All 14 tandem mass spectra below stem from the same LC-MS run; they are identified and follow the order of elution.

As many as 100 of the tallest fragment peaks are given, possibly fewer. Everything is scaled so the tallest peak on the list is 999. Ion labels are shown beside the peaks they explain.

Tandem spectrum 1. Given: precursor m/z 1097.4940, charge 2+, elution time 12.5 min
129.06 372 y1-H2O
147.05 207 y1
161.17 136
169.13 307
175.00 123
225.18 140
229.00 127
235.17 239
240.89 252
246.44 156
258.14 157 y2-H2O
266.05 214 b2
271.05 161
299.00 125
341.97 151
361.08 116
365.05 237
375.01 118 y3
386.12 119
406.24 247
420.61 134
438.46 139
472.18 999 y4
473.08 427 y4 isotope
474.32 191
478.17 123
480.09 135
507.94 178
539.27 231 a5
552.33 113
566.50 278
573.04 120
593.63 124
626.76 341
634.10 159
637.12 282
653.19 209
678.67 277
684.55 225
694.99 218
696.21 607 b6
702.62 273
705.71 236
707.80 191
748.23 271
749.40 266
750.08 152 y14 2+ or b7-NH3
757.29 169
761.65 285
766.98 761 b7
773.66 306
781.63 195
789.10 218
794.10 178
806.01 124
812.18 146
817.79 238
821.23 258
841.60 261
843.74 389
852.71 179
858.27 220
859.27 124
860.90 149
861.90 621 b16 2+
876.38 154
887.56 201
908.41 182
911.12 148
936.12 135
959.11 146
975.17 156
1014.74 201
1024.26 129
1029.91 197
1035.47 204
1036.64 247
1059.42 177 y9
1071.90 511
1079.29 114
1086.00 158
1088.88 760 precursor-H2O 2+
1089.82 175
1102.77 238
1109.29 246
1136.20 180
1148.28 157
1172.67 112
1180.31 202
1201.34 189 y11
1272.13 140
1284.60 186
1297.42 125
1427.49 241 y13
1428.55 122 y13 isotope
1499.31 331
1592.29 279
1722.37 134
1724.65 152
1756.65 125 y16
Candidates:
- HKGDEEAPEAAEEEAEPVEK | 0.99
Precursor error: +1.1 ppm
Matched intensity: 29%
Cleavages seen: 9 of 19
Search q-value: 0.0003
Measured neutral mass: 2192.973 Da

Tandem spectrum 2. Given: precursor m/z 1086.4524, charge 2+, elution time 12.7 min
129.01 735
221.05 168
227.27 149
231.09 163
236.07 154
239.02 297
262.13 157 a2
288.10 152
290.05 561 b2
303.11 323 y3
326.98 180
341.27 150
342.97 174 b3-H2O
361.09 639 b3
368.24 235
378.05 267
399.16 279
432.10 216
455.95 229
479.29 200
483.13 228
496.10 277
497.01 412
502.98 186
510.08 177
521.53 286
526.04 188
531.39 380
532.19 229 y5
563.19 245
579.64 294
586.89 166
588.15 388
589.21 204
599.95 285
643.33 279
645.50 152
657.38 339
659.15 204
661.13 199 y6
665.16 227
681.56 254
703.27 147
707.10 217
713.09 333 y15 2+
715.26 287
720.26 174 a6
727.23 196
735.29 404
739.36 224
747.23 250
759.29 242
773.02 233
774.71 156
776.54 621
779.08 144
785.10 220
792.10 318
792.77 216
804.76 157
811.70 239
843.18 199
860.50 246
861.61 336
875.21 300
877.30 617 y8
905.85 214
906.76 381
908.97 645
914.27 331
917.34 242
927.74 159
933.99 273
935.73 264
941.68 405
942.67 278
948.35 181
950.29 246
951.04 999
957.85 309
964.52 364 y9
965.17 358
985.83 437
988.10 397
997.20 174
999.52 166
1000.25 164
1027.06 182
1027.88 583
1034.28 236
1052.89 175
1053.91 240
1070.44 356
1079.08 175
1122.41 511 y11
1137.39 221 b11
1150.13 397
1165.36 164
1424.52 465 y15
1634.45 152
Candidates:
- C[Carbamidomethyl]EAC[Carbamidomethyl]NIGGSTSASSEEQTGAR | 0.99
Precursor error: +2.2 ppm
Matched intensity: 18%
Cleavages seen: 10 of 20
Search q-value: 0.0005
Protein match: EG:100G10.6 protein (Lint-O, O76866)
Measured neutral mass: 2170.890 Da

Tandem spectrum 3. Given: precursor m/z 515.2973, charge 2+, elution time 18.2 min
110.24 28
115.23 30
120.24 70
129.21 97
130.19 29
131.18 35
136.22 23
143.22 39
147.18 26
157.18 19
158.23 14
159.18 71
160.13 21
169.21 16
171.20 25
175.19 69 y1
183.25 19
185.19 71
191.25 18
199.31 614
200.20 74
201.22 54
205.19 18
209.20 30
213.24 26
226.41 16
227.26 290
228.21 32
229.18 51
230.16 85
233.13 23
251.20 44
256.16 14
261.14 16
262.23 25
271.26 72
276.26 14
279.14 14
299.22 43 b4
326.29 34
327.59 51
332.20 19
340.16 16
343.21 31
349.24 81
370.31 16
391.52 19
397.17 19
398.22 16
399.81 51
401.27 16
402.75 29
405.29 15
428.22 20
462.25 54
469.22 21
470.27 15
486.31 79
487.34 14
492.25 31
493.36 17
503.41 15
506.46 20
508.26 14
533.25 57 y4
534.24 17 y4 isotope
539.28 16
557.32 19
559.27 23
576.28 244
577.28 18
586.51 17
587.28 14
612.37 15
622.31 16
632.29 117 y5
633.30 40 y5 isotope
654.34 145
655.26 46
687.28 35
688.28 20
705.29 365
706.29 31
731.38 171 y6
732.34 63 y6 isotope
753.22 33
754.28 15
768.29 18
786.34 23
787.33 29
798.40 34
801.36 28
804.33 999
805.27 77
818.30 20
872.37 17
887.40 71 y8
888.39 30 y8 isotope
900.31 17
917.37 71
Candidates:
- AAGVVVQMVR | 0.90
Precursor error: -0.0 ppm
Matched intensity: 11%
Cleavages seen: 5 of 9
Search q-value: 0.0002
Protein match: RuvB-like helicase 2 (rept, Q9V3K3)
Measured neutral mass: 1028.580 Da

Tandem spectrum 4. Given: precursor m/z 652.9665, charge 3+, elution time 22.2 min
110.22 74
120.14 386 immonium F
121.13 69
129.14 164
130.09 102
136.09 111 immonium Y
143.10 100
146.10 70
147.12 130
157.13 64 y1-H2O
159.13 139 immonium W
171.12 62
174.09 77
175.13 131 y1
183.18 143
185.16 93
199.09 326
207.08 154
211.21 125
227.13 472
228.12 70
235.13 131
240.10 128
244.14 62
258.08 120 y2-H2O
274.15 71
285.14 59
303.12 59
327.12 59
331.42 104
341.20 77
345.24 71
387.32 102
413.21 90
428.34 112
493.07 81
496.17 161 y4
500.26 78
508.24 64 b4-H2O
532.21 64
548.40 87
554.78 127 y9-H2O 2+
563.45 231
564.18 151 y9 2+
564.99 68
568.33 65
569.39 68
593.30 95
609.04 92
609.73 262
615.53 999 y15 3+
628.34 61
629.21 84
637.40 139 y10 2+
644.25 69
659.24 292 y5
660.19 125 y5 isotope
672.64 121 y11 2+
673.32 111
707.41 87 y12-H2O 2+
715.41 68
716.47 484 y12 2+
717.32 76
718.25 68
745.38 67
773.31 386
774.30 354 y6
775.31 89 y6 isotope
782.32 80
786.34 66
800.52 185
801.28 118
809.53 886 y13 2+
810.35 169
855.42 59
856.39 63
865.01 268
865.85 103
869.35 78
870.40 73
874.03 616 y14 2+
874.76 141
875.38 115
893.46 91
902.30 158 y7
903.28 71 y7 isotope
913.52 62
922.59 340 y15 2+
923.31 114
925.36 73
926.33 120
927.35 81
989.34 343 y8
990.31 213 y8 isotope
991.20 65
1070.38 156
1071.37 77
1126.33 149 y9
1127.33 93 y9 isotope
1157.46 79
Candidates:
- IPEWSAFHSQDYGYTR | 0.99
Precursor error: -1.3 ppm
Matched intensity: 47%
Cleavages seen: 13 of 15
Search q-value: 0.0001
Protein match: Purple acid phosphatase (Dmel\CG1637, X2JB52)
Measured neutral mass: 1955.878 Da

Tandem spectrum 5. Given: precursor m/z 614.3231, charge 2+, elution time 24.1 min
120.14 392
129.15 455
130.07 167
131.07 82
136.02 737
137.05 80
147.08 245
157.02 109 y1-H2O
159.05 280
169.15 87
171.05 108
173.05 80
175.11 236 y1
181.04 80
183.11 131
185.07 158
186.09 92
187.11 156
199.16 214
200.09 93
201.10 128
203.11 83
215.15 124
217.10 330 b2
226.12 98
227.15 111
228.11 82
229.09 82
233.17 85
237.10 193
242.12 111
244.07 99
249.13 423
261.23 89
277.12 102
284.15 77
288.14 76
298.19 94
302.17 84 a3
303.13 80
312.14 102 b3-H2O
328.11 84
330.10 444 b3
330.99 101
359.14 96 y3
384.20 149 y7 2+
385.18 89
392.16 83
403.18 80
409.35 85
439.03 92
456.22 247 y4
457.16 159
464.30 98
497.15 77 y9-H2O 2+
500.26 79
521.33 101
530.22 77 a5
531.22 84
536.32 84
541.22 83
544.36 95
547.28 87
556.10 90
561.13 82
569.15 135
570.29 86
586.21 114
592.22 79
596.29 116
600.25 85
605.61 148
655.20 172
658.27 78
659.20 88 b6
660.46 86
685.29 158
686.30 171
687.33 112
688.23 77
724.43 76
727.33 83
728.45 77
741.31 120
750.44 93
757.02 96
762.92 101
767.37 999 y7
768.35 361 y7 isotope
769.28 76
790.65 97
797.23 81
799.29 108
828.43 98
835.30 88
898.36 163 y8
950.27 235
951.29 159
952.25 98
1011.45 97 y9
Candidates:
- TDLMPTIPSPR | 0.99
Precursor error: -1.0 ppm
Matched intensity: 25%
Cleavages seen: 7 of 10
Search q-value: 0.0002
Protein match: Ensconsin, isoform F (ens, A8JNK1)
Measured neutral mass: 1226.632 Da

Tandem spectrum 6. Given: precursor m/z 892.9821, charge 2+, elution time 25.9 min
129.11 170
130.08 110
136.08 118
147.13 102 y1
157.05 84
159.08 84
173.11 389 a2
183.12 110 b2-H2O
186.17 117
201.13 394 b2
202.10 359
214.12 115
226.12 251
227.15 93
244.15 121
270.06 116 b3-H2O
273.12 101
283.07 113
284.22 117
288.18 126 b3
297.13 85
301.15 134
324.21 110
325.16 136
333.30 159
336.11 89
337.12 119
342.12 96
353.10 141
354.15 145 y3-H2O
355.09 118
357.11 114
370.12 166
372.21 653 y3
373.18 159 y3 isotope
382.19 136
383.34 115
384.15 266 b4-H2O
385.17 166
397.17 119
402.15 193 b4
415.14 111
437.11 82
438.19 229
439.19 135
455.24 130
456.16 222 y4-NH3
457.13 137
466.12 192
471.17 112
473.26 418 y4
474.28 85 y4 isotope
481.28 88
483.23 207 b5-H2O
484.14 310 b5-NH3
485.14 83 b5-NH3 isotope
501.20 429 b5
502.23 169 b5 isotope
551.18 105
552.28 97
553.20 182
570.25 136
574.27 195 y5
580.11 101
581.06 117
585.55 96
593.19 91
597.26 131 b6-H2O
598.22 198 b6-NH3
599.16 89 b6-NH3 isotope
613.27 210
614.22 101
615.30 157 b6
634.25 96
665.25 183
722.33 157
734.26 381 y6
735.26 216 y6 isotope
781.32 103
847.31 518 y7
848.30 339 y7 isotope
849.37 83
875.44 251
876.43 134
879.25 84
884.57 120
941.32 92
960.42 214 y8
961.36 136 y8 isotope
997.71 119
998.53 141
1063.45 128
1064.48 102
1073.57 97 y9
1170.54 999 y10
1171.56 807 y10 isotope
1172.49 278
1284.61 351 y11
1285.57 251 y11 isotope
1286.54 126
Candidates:
- SLSNVNPLLLC[Carbamidomethyl]TTPQK | 0.98
Precursor error: -0.3 ppm
Matched intensity: 53%
Cleavages seen: 13 of 15
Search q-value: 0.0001
Protein match: Meiotic 38, isoform C (mei-38, A0A1Z1CH00)
Measured neutral mass: 1783.950 Da

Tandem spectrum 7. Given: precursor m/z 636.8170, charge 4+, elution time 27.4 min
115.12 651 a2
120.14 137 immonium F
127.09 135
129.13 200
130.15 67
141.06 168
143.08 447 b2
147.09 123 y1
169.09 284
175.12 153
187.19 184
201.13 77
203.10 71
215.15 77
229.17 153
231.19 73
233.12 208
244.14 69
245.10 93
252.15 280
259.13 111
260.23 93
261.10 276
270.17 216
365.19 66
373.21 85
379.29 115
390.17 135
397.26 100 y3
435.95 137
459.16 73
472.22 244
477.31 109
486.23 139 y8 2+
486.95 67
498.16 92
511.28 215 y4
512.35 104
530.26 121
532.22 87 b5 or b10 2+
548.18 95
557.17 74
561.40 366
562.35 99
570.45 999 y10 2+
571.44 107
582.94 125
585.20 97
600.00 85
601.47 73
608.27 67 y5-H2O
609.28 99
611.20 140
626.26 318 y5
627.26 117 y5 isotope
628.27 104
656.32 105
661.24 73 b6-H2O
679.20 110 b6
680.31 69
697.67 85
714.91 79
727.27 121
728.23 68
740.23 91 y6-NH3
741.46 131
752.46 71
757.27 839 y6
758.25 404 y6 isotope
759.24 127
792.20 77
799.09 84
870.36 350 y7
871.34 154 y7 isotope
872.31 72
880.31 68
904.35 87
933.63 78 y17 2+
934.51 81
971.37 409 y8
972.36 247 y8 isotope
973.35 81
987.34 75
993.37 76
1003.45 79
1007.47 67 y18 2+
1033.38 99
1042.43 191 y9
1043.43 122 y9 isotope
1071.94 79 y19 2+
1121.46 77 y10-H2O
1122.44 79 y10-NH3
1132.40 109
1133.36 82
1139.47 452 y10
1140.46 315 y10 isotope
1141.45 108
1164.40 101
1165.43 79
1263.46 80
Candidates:
- AAMEEFAAIKDEVPATIMDNHLK | 0.99
Precursor error: -0.4 ppm
Matched intensity: 48%
Cleavages seen: 13 of 22
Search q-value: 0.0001
Protein match: Brahma associated protein 155 kDa (mor, Q9VF03)
Measured neutral mass: 2543.239 Da

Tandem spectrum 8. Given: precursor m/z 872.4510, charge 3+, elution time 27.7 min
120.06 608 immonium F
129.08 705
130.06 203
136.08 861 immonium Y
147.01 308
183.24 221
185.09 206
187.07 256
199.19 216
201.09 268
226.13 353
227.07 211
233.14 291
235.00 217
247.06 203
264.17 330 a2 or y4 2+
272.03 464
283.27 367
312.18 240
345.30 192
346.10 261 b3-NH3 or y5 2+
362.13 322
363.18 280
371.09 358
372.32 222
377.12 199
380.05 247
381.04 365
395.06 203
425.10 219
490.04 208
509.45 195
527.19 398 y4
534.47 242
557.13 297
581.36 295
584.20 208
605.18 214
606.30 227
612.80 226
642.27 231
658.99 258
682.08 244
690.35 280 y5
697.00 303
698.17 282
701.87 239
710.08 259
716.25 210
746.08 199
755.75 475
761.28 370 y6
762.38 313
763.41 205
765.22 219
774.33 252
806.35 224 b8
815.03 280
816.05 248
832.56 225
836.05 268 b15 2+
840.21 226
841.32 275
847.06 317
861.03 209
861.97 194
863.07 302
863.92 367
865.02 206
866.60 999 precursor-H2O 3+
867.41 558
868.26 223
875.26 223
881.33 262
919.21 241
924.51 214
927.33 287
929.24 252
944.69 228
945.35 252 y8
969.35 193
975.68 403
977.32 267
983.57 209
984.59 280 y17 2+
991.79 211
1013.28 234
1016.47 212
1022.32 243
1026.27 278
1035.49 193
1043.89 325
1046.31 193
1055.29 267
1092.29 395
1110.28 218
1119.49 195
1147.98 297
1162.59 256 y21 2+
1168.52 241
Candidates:
- QYAALTGTHELPQLFALAYHQSR | 0.99
Precursor error: +0.7 ppm
Matched intensity: 19%
Cleavages seen: 7 of 22
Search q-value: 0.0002
Protein match: Glucosidase II subunit alpha (GCS2alpha, Q7KMM4)
Measured neutral mass: 2614.331 Da

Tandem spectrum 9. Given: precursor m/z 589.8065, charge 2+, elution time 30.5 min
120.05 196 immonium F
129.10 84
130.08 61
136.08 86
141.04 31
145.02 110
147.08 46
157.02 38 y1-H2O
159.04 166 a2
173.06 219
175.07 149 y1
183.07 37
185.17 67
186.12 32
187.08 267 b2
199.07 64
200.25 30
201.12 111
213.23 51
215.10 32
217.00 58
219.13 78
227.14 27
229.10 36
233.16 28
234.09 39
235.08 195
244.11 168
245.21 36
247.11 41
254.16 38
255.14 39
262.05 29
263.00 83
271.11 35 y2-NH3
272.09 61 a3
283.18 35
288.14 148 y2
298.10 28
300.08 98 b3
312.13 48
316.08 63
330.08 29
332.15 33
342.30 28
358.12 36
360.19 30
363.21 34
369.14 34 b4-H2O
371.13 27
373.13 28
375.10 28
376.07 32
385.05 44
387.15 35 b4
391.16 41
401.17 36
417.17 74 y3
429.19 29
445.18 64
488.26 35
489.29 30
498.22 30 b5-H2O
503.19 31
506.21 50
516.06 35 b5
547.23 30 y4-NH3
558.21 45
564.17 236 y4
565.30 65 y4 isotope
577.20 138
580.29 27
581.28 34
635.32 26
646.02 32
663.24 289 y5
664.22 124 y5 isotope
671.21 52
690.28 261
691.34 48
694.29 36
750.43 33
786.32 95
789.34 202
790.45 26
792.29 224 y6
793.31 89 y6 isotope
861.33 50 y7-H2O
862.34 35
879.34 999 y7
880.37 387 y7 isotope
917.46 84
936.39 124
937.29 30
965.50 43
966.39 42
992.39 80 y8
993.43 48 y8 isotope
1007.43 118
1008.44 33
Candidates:
- DAISEVFELR | 0.99
Precursor error: +0.5 ppm
Matched intensity: 48%
Cleavages seen: 8 of 9
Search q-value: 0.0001
Protein match: GH16429p (RagC-D, Q7K519)
Measured neutral mass: 1177.598 Da

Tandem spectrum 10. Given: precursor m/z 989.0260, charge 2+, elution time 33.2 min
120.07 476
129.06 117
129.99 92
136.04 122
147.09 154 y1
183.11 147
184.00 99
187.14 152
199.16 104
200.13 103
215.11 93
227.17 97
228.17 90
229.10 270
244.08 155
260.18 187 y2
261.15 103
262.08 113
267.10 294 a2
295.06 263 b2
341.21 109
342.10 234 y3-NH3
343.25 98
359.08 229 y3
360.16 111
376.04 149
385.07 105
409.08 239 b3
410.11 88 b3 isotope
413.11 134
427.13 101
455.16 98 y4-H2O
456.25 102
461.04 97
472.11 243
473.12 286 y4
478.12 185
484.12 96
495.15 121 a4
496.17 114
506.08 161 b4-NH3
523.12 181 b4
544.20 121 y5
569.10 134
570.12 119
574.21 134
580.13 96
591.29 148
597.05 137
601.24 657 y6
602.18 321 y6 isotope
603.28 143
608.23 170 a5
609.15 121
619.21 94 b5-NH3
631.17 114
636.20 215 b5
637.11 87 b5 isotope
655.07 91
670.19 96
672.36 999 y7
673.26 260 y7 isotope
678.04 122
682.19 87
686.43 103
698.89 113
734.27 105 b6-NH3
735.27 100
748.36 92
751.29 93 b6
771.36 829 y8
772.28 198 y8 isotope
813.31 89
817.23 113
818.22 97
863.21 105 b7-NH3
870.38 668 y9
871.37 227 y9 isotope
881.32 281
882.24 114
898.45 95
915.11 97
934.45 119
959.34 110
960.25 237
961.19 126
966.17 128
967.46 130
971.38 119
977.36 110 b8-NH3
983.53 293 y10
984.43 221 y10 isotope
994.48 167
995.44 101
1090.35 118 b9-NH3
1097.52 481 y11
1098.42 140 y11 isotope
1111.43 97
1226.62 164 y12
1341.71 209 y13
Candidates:
- FFNNLDENLVVAGANVLK | 0.99
Precursor error: +0.4 ppm
Matched intensity: 54%
Cleavages seen: 16 of 17
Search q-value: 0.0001
Protein match: Cleavage and polyadenylation specificity factor subunit 1 (Cpsf160, Q9V726)
Measured neutral mass: 1976.037 Da

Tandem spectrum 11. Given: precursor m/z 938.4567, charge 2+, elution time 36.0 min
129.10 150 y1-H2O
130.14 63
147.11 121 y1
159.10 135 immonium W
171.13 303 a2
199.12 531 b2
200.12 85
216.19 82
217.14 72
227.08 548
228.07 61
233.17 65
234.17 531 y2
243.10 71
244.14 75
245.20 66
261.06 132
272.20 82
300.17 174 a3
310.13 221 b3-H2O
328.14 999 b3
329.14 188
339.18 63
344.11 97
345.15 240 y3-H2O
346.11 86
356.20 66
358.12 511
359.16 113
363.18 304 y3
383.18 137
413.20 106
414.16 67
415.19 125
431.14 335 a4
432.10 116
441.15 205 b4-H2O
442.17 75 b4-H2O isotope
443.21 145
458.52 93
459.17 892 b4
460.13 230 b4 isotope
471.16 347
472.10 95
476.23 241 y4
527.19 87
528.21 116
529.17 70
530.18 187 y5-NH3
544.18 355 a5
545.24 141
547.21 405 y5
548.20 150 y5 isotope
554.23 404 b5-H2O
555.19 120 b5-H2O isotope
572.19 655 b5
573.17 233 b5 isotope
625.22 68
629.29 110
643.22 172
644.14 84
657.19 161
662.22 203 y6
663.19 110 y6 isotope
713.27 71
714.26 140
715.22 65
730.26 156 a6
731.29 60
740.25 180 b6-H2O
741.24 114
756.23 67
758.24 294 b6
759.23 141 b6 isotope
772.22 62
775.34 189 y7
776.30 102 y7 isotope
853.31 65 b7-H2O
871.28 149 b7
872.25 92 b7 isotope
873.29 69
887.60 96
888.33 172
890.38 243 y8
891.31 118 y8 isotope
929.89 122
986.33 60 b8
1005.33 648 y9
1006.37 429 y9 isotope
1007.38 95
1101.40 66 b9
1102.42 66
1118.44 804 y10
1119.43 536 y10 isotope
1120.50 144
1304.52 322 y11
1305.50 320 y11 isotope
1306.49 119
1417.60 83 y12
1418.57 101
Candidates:
- TPEMLWLDDLDALESK | 0.99
Precursor error: +0.9 ppm
Matched intensity: 68%
Cleavages seen: 14 of 15
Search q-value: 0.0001
Protein match: DNA topoisomerase 2 (Top2, P15348)
Measured neutral mass: 1874.899 Da

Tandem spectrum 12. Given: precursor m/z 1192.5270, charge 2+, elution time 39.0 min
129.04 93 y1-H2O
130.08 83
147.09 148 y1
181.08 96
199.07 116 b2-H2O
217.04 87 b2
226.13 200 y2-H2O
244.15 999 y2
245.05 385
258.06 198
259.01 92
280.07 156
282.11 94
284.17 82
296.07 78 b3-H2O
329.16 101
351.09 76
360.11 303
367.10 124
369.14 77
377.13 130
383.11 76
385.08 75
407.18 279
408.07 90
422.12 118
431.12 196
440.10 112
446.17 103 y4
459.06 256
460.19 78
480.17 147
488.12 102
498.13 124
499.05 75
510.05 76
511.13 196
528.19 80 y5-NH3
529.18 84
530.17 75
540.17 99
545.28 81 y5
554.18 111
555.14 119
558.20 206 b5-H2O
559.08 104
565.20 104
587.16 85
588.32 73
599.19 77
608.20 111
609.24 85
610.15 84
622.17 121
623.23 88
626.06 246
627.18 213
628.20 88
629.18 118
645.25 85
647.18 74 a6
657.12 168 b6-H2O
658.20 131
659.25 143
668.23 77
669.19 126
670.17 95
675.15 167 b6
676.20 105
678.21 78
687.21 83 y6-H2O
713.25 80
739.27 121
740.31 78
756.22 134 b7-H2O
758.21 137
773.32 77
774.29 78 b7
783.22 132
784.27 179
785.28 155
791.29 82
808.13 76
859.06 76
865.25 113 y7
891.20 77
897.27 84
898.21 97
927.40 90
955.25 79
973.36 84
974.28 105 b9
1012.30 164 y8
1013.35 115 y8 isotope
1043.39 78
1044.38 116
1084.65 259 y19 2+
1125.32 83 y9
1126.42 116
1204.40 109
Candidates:
- DTPM[Oxidation]DVVEAADVIFC[Carbamidomethyl]C[Carbamidomethyl]VSDPK | 0.99
Precursor error: +0.5 ppm
Matched intensity: 29%
Cleavages seen: 11 of 20
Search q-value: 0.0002
Protein match: Cytokine-like nuclear factor N-PAC (Ndf, Q8T079)
Measured neutral mass: 2383.039 Da

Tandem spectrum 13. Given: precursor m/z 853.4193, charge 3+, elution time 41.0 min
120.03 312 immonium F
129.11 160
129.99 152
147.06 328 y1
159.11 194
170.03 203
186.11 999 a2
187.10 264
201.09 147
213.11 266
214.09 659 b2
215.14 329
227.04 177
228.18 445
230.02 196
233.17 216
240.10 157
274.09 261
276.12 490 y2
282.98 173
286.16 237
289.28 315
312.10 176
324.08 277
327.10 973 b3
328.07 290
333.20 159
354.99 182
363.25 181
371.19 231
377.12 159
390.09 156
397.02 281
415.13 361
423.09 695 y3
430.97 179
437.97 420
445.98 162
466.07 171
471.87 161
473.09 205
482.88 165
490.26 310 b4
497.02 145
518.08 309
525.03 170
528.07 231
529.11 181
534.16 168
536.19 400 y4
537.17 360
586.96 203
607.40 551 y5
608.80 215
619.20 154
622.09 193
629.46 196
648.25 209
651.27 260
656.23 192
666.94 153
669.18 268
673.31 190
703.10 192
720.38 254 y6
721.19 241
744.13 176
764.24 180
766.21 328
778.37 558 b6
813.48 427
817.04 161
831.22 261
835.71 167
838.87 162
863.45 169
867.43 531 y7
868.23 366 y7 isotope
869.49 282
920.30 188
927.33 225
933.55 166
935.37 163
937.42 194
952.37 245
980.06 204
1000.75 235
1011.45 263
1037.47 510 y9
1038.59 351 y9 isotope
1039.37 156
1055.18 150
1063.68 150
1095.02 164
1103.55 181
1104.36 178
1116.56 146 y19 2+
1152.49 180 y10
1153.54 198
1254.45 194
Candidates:
- NVLYC[Carbamidomethyl]QPDSDLTDGIFLALFEK | 0.99
Precursor error: -1.9 ppm
Matched intensity: 33%
Cleavages seen: 13 of 21
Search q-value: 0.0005
Protein match: 28S rRNA (cytosine-C(5))-methyltransferase (Nsun5, Q9VDZ4)
Measured neutral mass: 2557.236 Da

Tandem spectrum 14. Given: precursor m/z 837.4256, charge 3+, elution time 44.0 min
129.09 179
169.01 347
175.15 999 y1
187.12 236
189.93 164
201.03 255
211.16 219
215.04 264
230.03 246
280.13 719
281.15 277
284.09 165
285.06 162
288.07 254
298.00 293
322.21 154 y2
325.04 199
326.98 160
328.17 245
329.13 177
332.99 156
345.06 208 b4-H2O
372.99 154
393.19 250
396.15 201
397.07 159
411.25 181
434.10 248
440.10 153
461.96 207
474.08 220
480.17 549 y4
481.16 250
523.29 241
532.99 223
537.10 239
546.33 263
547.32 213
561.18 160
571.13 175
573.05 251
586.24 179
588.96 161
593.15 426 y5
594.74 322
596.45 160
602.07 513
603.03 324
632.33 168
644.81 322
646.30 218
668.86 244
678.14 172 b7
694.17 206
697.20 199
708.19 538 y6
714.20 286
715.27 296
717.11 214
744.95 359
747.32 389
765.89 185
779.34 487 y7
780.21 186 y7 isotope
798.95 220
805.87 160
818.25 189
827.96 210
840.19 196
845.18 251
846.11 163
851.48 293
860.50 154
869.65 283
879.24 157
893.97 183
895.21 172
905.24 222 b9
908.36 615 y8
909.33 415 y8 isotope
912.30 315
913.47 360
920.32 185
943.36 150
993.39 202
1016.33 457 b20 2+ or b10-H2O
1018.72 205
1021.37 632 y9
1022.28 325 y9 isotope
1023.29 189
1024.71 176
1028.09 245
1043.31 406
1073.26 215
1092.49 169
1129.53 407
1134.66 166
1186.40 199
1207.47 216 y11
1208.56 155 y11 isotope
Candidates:
- STSSVESNLEGLVSVLEADLGTFR | 0.99
Precursor error: +0.1 ppm
Matched intensity: 26%
Cleavages seen: 11 of 23
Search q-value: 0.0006
Protein match: Nuclear cap-binding protein subunit 1 (Cbp80, Q7K4N3)
Measured neutral mass: 2509.255 Da

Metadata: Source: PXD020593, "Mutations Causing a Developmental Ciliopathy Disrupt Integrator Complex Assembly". The study's record names Drosophila melanogaster and Homo sapiens. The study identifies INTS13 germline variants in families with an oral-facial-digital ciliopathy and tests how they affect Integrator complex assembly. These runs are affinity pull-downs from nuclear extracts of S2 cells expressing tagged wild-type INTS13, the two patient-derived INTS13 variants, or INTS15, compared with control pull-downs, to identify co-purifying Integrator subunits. The sample: strain: S2. The proteins had been digested by trypsin. Source instrument: Orbitrap Fusion. Expect fragment mass errors of up to 0.5 m/z.